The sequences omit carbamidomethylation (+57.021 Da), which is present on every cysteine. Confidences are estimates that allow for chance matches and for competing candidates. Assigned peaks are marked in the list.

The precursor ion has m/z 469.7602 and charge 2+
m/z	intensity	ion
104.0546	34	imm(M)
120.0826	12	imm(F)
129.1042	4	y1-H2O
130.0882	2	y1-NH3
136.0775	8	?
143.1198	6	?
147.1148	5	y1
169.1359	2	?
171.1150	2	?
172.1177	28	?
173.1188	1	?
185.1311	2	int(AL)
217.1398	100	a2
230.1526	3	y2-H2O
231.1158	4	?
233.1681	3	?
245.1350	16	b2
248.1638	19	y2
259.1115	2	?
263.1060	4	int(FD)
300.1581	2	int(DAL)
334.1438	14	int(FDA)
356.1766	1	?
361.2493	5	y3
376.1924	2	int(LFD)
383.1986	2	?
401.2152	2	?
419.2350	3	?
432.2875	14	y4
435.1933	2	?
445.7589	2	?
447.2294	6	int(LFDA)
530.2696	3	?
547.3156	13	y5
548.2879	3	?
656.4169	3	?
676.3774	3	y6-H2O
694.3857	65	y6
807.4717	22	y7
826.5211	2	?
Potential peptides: {"MLFDALTK": 0.99}
Mods: none | Molecular formula: C43H71N9O12S | Explained intensity: 82% | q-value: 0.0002 | Residues whose order the peaks leave open: none

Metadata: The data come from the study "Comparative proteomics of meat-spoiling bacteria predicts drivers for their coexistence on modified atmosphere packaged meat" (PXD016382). Sample conditions: material: bacterial cells; medium: meat simulation medium; time: exponential growth phase. Digest: trypsin. Acquired on Q Exactive HF-X with HCD.